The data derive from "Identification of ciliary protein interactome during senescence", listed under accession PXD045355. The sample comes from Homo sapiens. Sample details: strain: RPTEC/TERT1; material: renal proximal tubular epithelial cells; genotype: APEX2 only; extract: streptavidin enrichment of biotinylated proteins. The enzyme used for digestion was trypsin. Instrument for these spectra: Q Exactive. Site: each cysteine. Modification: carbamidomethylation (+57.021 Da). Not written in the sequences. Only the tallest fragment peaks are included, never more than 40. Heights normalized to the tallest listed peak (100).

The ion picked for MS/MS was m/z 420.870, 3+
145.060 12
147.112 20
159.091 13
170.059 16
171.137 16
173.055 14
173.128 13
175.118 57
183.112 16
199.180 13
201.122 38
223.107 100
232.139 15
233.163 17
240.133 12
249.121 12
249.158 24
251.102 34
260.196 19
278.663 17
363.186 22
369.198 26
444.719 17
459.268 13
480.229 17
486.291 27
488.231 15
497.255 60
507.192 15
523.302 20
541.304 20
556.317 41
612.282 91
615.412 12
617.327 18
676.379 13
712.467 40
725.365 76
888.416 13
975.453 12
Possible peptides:
1. GDLSYLDQGHR (secure, 99%)
Modifications: none
Theoretical neutral mass: 1259.5895 Da
Explained intensity: 59%
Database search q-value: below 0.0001
Source protein: Rho GTPase-activating protein 35 (ARHGAP35, Q9NRY4)
Protein positions: 1054-1064
Protein's organism: Homo sapiens
Measured neutral mass: 1259.588 Da
Peak assignments: 223.11 is int(SY-CO), 612.28 is y5+, 725.37 is y6+, 497.26 is y4+, 175.12 is y1+, 201.12 is int(LS), 251.10 is int(SY), 369.20 is y3+, 363.19 is y6++, 444.72 is y7++, 480.23 is y4-NH3+, 183.11 is int(LS-H2O), 488.23 is y8++, 173.06 is b2+, 173.13 is int(LS-CO), 145.06 is a2+, 975.45 is y8+